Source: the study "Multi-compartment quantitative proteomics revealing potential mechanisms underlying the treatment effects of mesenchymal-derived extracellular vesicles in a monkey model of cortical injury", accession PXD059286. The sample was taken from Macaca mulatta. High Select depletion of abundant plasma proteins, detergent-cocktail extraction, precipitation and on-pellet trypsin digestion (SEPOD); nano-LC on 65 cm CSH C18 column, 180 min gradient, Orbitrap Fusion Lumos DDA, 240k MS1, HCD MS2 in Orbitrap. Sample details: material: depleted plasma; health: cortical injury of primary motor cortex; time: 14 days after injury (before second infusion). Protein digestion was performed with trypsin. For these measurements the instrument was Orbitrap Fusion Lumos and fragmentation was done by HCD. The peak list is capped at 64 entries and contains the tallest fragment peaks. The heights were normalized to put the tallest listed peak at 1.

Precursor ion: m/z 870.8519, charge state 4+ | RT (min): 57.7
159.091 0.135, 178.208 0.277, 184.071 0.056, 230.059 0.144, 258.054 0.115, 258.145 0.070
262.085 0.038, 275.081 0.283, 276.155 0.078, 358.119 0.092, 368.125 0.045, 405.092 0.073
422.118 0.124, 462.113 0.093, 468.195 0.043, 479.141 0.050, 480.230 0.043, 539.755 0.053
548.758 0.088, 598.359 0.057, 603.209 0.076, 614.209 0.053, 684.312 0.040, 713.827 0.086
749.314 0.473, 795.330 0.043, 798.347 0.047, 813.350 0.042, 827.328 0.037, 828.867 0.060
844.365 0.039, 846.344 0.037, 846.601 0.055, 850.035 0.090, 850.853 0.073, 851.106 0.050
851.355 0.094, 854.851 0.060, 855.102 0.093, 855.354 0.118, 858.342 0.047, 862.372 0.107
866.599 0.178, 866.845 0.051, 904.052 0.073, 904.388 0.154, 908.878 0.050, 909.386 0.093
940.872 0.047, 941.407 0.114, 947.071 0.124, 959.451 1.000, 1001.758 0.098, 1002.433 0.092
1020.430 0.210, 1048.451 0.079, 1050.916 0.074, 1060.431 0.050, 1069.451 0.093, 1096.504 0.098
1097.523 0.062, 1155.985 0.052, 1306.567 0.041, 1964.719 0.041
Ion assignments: 159.091 imm W, 258.054 b2-NH3, 258.145 y2-H2O, 262.085 int(NM(ox)), 275.081 b2, 276.155 y2, 358.119 b3-CH4SO, 368.125 int(M(ox)GY), 405.092 b3-NH3, 422.118 b3, 462.113 b4-NH3, 479.141 b4, 480.230 y8^2, 539.755 y9-H2O^2, 548.758 y9^2, 603.209 int(PSC(cam)EE), 713.827 y12^2, 749.314 y6, 828.867 y14^2, 854.851 precursor-CH4SO^4, 855.102 precursor-CH4SO^4 iso1, 855.354 precursor-CH4SO^4 iso2, 866.599 precursor-NH3^4, 866.845 precursor-NH3^4 iso1, 904.052 y23^3, 904.388 y23^3 iso1, 908.878 y15^2, 909.386 y15^2 iso1, 947.071 y24^3, 959.451 y8, 1020.430 y26^3, 1069.451 y27^3, 1096.504 y9
Likeliest peptide: C(cam)NM(ox)GYEYSERGDSVC(cam)TESGWHPLPSC(cam)EEK
Assignment confidence: 90%
Not ruled out: none in contention
PTMs: carbamidomethylation on C1, oxidation on M3, carbamidomethylation on C15 and carbamidomethylation on C26